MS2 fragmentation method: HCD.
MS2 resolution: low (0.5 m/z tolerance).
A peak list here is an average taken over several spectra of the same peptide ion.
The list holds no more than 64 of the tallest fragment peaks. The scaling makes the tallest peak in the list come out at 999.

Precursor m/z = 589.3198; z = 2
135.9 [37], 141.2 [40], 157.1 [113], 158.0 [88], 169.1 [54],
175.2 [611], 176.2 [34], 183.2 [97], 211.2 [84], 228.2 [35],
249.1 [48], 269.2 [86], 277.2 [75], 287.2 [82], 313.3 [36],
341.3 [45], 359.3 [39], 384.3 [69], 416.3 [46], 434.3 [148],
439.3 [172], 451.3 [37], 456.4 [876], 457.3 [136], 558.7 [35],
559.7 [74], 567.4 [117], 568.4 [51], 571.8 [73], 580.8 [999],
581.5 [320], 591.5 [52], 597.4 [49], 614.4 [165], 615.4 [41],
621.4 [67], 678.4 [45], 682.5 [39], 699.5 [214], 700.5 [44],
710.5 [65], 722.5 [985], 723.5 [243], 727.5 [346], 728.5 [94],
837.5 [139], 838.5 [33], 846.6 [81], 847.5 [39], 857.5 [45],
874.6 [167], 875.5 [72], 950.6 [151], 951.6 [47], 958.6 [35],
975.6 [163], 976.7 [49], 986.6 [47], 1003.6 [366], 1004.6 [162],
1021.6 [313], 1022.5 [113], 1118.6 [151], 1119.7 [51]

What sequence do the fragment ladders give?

The precursor m/z of 589.3198 at charge 2+ translates to a neutral mass of 1176.625 Da.

In the y series, reading runs from the C-terminus and begins at water plus a proton (19.018):
y1 175.2: +156.2 = R
y3 451.3: +276.1 = a gap, perhaps E + F, or E + M(+15.99), or L/I + Y
y5 621.4: +170.1 = a gap, perhaps A + V, or G + L/I
y6 722.5: +101.1 = T
y7 837.5: +115.0 = D
y8 950.6: +113.1 = L/I
y9 1021.6: +71.0 = A
What remains between the final y ion and the whole peptide (MH+)? 156.0 = R

b ladder (N-terminus first), start = proton (1.007):
b2 228.2: +227.2 = a gap, perhaps A + R, or K/Q + V, or L/I + N
b3 341.3: +113.1 = L/I
b4 456.4: +115.1 = D
b6 614.4: +158.0 = a gap, perhaps A + S, or G + T
b7 727.5: +113.1 = L/I
b8 874.6: +147.1 = F
b9 1003.6: +129.0 = E
What remains between the final b ion and the whole peptide (MH+, less water)? 156.0 = R

Joining the ladders at b 614.4 and y 621.4: 57.2 = G

The match is the peptide RALDTGIFER. Its calculated mass is 1176.625 Da. Telling L from I takes more than these masses.

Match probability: 0.99
Peaks accounted for:
- 175.2: y1
- 451.3: y3
- 621.4: y5
- 722.5: y6
- 837.5: y7
- 950.6: y8
- 1021.6: y9
- 228.2: b2
- 341.3: b3
- 456.4: b4
- 614.4: b6
- 727.5: b7
- 874.6: b8
- 1003.6: b9
- 287.2: y2-NH3
- 434.3: y3-NH3
- 211.2: b2-NH3
- 439.3: b4-NH3
- 597.4: b6-NH3
- 710.5: b7-NH3
- 857.5: b8-NH3
- 986.6: b9-NH3
- 313.3: a3
- 699.5: a7
- 846.6: a8
- 975.6: a9
- 457.3: b4 iso1
- 615.4: b6 iso1
- 723.5: y6 iso1
- 728.5: b7 iso1
- 838.5: y7 iso1
- 875.5: b8 iso1
- 951.6: y8 iso1
- 1022.5: y9 iso1